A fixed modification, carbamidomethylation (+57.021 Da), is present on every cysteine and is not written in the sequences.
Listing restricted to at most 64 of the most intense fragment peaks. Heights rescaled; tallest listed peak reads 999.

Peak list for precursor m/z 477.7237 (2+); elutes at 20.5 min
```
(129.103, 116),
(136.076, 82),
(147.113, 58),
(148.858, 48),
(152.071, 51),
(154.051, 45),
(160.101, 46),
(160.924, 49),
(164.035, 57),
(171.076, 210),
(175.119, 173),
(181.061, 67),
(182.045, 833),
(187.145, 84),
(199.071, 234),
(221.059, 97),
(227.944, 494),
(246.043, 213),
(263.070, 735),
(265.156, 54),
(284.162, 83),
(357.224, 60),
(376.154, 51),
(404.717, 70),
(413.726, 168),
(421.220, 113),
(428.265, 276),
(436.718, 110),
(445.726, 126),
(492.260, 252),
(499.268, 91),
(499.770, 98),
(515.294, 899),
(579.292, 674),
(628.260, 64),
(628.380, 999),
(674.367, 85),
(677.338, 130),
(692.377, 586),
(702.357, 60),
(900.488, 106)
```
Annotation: y1 +R = 175.119; y3 +VM[Oxidation] = 421.220; y4 +A = 492.260; y5 +S = 579.292; y6 +L = 692.377; b2 +DM[Oxidation] = 263.070; b3 +L = 376.154; y3-CH4SO = 357.224; y4-CH4SO = 428.265; y5-CH4SO = 515.294; y6-CH4SO = 628.380; y6-H2O = 674.367; b2-CH4SO = 199.071; p-CH4SO^2 = 445.726
Potential peptides:
#1 DM[Oxidation]LSAVM[Oxidation]R, probability 99%
Mods: oxidation on M2 and oxidation on M7
Chemical formula: C37H67N11O14S2
Theoretical neutral mass: 953.4310 Da
Share of listed intensity explained: 59%
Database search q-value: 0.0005
Protein match: Hydroxymethylglutaryl-CoA lyase, mitochondrial (Hmgcl, G5BHY0)
Residues: 216-223
Precursor neutral mass: 953.433 Da

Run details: Species in the dataset: Mus musculus and Heterocephalus glaber. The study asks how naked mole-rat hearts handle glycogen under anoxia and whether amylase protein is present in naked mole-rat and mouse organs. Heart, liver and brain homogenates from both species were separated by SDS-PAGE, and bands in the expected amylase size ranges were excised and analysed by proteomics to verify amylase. Experimental condition: extract: in-gel tryptic digest. Protease for the digest: trypsin. The peptide ions were fragmented by HCD; the mass spectrometer was Orbitrap Exploris 480.